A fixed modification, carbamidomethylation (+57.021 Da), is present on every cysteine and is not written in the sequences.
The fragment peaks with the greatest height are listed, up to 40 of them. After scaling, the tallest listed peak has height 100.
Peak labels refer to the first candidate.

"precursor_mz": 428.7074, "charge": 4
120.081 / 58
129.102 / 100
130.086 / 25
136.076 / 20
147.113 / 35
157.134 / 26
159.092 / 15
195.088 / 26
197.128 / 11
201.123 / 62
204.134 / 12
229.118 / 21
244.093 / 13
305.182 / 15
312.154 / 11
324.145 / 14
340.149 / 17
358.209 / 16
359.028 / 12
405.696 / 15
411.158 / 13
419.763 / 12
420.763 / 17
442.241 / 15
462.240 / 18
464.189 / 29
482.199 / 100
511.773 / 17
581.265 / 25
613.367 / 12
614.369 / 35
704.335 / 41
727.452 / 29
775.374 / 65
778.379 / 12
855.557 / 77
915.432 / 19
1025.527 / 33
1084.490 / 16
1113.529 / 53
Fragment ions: y1 +K 147.113 | y2 +G 204.134 | y3 +T 305.182 | y4 +H 442.241 | y6 +FD 704.335 | y7 +A 775.374 | b2 +GH 195.088 | b4 +TD 411.158 | b5 +A 482.199 | b6 +V 581.265 | y1-H2O 129.102 | y1-NH3 130.086 | y10-H2O 1113.529 | b5-H2O 464.189 | internal DL-CO 201.123 | internal DL 229.118 | internal QD 244.093 | imm F 120.081
Best match: GHTDAVQDLAFDHTGK, 99%
Modifications: none
Molecular formula: C73H110N22O26
Precursor mass error: +2.5 ppm
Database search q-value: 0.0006
Protein match: Lissencephaly-1 homolog (v1g242515, A7S338)
Protein positions: 146-161
Measured neutral mass: 1710.800 Da

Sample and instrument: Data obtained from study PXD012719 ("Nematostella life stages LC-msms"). This one is from Nematostella vectensis. Digestion protease: trypsin. Spectra from Q Exactive. Fragments with a clear isotope pattern were recalculated as singly charged ions.